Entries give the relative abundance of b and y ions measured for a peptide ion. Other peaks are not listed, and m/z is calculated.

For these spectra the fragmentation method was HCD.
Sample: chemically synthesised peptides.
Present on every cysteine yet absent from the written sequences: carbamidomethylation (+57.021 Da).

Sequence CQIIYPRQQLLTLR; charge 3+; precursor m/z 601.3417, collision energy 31
<pre>
* (175.119,93) y1
* (288.203,9) y2
* (289.096,420) b2
* (402.181,178) b3
* (502.335,14) y4
* (515.265,29) b4
* (562.849,381) y9^2
* (594.303,15) b9^2
* (615.419,9) y5
* (644.380,520) y10^2
* (700.922,908) y11^2
* (757.464,999) y12^2
* (821.494,53) y13^2
* (871.536,15) y7
</pre>

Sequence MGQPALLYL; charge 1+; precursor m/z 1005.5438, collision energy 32
<pre>
* (189.069,67) b2
* (295.165,252) y2
* (317.128,710) b3
* (414.181,105) b4
* (485.218,607) b5
* (598.302,999) b6
* (689.423,426) y6
* (711.386,496) b7
* (874.449,123) b8
</pre>

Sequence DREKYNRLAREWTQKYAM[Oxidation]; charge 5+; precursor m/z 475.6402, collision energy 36
<pre>
* (166.053,999) y1
* (201.093,28) b3^2
* (237.090,296) y2
* (265.140,15) b4^2
* (272.135,254) b2
* (321.498,99) b7^3
* (346.672,86) b5^2
* (359.193,28) b8^3
* (400.154,58) y3
* (401.178,197) b3
* (410.197,22) y9^3
* (434.906,72) b10^3
* (477.920,207) b11^3
* (481.744,70) b7^2
* (523.605,29) y12^3
* (529.273,305) b4
* (538.286,69) b8^2
* (539.946,184) b12^3
* (561.619,115) y13^3
* (573.629,342) b13^3
* (573.804,36) b9^2
* (615.974,171) y14^3
* (616.315,521) b14^3
* (656.307,31) y5
* (659.013,539) b15^3
* (923.969,33) b14^2
</pre>

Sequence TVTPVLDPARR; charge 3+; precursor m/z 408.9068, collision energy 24
<pre>
* (175.119,40) y1
* (201.123,206) b2
* (250.159,149) y4^2
* (302.171,49) b3
* (307.672,6) y5^2
* (364.214,13) y6^2
* (413.748,34) y7^2
* (462.275,476) y8^2
* (499.310,69) y4
* (512.799,999) y9^2
* (562.333,43) y10^2
* (614.337,7) y5
* (727.421,7) y6
</pre>

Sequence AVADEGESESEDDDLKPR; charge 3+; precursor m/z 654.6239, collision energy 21
<pre>
* (171.113,331) b2
* (242.150,85) b3
* (272.172,23) y2
* (357.177,36) b4
* (486.219,37) b5
* (513.351,16) y4
* (537.757,19) y9^2
* (543.241,17) b6
* (602.278,35) y10^2
* (645.794,229) y11^2
* (710.315,28) y12^2
* (738.826,229) y13^2
* (803.347,145) y14^2
* (860.861,261) y15^2
* (896.379,999) y16^2
</pre>

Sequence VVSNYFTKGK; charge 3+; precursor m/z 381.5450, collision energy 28
<pre>
* (147.113,905) y1
* (199.144,311) b2
* (204.134,459) y2
* (332.229,222) y3
* (372.208,92) y6^2
* (429.229,103) y7^2
* (433.277,718) y4
* (472.745,450) y8^2
* (522.280,180) y9^2
* (580.345,999) y5
* (743.409,913) y6
* (857.452,237) y7
* (944.484,303) y8
</pre>

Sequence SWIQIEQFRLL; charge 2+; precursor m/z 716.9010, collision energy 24
<pre>
* (132.102,8) y1
* (245.186,124) y2
* (274.119,999) b2
* (387.203,299) b3
* (401.287,177) y3
* (403.232,2) y6^2
* (459.774,4) y7^2
* (515.261,198) b4
* (523.803,60) y8^2
* (548.355,173) y4
* (580.345,232) y9^2
* (594.812,160) b9^2
* (628.345,139) b5
* (651.354,93) b10^2
* (673.385,16) y10^2
* (676.414,147) y5
* (757.388,39) b6
* (805.457,403) y6
* (885.446,25) b7
* (918.541,285) y7
* (1032.515,26) b8
* (1046.599,347) y8
* (1159.683,187) y9
* (1188.616,61) b9
* (1301.700,7) b10
</pre>

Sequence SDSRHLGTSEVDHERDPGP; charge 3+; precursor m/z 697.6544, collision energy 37
<pre>
* (116.071,739) y1
* (173.092,451) y2
* (270.145,636) y3
* (292.133,105) b5^2
* (377.186,222) b7^2
* (385.172,70) y4
* (404.191,680) y7^2
* (427.709,194) b8^2
* (446.199,312) b4
* (461.704,178) y8^2
* (471.225,141) b9^2
* (511.239,170) y9^2
* (535.747,455) b10^2
* (541.273,406) y5
* (583.258,448) b5
* (642.794,220) b12^2
* (670.315,708) y6
* (696.342,209) b6
* (698.310,397) y13^2
* (753.364,138) b7
* (807.374,999) y7
* (823.382,85) y15^2
* (853.896,100) b15^2
* (854.411,143) b8
* (911.409,488) b16^2
* (922.401,716) y8
* (988.446,129) b18^2
* (1021.470,334) y9
* (1070.486,307) b10
* (1150.512,102) y10
* (1237.544,90) y11
* (1284.582,423) b12
</pre>